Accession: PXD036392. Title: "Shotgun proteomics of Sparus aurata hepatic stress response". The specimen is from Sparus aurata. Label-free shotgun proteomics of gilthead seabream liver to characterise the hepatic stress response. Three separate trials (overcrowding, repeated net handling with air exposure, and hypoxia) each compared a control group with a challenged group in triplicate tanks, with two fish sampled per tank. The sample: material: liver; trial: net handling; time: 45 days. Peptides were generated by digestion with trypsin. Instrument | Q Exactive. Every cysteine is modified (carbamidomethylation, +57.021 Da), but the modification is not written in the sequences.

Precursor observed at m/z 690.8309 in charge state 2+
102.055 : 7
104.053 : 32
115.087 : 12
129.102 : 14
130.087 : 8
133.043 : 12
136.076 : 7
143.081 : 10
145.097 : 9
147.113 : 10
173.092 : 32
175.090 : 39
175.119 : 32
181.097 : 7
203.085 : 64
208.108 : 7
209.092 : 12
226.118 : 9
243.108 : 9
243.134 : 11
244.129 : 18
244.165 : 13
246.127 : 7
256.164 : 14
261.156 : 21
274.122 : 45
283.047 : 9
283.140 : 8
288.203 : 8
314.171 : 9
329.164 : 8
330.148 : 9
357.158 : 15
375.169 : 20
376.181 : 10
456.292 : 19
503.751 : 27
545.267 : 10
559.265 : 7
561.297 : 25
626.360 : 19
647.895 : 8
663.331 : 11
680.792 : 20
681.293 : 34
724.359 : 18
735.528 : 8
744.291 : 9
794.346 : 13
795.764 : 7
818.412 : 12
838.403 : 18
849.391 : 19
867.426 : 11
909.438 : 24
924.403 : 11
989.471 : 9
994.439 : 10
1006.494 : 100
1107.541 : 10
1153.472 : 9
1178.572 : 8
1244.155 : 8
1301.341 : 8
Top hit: MAATPANYGNSGVK
Estimated probability: 0.99
Competing matches: none in contention
Modified residues: none
Monoisotopic mass: 1379.6503 Da
Error: -2.2 ppm
Cleavages seen: 8 of 13
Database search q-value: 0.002
Protein match: Sec1 family domain-containing protein 1 (SCFD1, A0A671V9B9)
Protein positions: 492-505
Order taken from the database: M1-A2, G9-V13
Peak identities: imm M = 104.05, int AA-CO = 115.09, y1-H2O = 129.10, y1-NH3 = 130.09, imm Y = 136.08, int AA = 143.08, int AT-CO = 145.10, y1 = 147.11, int AT = 173.09, a2 = 175.09, b2 = 203.09, int AAT-H2O = 226.12, int AAT = 244.13, a3 = 246.13, b3 = 274.12, int PAN = 283.14, b4-H2O = 357.16, b4 = 375.17, y10 2+ = 503.75, y11-H2O 2+ = 545.27, y6 = 561.30, y7 = 724.36, y8 = 838.40, y9 = 909.44, y10-NH3 = 989.47, y10 = 1006.49, y11 = 1107.54, y12 = 1178.57